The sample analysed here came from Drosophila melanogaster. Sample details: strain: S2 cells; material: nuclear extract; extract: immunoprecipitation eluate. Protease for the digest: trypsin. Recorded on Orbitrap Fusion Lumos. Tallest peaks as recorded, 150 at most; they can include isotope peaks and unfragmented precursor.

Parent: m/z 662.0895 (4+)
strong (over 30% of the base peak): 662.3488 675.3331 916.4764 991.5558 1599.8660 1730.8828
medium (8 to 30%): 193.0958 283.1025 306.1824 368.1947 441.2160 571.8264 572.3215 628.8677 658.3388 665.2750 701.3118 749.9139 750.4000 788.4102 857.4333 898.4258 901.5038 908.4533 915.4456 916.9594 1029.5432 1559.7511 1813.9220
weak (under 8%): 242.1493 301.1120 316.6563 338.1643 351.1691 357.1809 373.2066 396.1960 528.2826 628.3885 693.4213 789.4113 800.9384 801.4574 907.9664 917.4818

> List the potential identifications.
EGNIESALTMTNELLQLLPHHER
Match probability: 0.99

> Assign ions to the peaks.
242.15 -> int LQ, 283.10 -> b3-H2O, 301.11 -> b3, 338.16 -> y5++, 373.21 -> int SALT, 441.22 -> y3, 571.83 -> y9++, 675.33 -> y5, 701.31 -> b7, 749.91 -> y12++, 788.41 -> y6, 789.41 -> y6 iso1, 857.43 -> y14-NH3++, 898.43 -> b9-NH3, 901.50 -> y7, 907.97 -> y15-NH3++, 915.45 -> b9, 916.48 -> y15++, 1029.54 -> y8, 1599.87 -> y13, 1730.88 -> y14, 1813.92 -> y15-H2O